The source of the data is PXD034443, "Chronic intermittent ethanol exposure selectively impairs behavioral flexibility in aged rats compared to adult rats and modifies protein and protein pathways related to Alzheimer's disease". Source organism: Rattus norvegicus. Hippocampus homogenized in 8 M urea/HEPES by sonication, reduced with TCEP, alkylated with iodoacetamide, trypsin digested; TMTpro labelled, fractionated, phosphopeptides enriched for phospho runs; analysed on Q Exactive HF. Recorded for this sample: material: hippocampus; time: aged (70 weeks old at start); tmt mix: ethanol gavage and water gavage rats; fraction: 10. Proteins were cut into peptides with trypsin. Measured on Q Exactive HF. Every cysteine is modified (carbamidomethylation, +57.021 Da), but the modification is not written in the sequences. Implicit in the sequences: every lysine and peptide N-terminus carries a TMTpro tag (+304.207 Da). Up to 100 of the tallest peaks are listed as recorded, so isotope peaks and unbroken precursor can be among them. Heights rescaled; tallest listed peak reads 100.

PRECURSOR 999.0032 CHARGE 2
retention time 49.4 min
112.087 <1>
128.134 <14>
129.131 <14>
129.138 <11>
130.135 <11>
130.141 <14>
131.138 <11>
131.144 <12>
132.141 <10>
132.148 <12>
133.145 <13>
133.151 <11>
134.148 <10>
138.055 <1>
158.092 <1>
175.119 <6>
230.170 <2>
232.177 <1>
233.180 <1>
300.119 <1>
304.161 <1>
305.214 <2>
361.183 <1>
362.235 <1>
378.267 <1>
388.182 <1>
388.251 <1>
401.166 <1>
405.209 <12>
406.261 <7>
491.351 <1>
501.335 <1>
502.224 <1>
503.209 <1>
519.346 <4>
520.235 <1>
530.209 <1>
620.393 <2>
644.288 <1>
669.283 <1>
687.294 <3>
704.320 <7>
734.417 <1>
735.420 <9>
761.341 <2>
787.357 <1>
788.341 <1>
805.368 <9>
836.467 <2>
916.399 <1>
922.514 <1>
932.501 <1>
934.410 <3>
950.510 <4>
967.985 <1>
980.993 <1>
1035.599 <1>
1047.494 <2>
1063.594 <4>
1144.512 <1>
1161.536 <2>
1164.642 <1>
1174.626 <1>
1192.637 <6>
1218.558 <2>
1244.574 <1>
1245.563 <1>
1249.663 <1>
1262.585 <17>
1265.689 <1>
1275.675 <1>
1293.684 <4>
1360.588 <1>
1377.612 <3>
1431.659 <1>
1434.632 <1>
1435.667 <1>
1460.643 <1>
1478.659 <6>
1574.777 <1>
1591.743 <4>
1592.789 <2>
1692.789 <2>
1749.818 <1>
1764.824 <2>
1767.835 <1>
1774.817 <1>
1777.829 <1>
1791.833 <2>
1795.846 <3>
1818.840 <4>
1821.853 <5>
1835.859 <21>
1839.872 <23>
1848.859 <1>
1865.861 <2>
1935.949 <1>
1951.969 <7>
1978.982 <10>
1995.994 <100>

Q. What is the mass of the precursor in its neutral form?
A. The neutral mass is 1995.992 Da, from (m/z − 1.00728) × 2.

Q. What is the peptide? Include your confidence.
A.
* TITDTNLETPSDTER (very strong, 99%)

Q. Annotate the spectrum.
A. 112.087 R-NH3 immonium, 128.134 reporter ion, 129.131 reporter ion, 129.138 reporter ion, 130.135 reporter ion, 130.141 reporter ion, 131.138 reporter ion, 131.144 reporter ion, 132.141 reporter ion, 132.148 reporter ion, 133.145 reporter ion, 133.151 reporter ion, 134.148 reporter ion, 158.092 y1-NH3, 175.119 y1, 300.119 PSD internal, 304.161 y2, 305.214 intact tag, 378.267 a1, 388.182 y3-NH3, 401.166 TPSD internal, 405.209 y3, 406.261 b1, 491.351 a2, 501.335 b2-H2O, 502.224 y4-H2O, 503.209 y4-NH3, 519.346 b2, 520.235 y4, 530.209 PSDTE internal, 620.393 b3, 687.294 y6-NH3, 704.320 y6, 735.420 b4, 787.357 y7-H2O, 788.341 y7-NH3, 805.368 y7, 836.467 b5, 916.399 y8-H2O, 922.514 a6, 932.501 b6-H2O, 934.410 y8, 950.510 b6, 1035.599 a7, 1047.494 y9, 1063.594 b7, 1144.512 y10-NH3, 1161.536 y10, 1164.642 a8, 1174.626 b8-H2O, 1192.637 b8, 1244.574 y11-H2O, 1262.585 y11, 1265.689 a9, 1275.675 b9-H2O, 1293.684 b9, 1360.588 y12-NH3, 1377.612 y12, 1460.643 y13-H2O, 1478.659 y13, 1574.777 b12-H2O, 1591.743 y14, 1592.789 b12

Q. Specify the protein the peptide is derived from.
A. CRACD like (Cracdl, A0A8I6AQQ3), residues 650 to 664 (other genes whose proteins hold it: 1).

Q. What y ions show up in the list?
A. y1, y2, y3, y4, y6, y7, y8, y9, y10, y11, y12, y13 and y14.

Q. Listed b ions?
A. b1, b2, b3, b4, b5, b6, b7, b8, b9 and b12.

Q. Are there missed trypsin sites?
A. None present.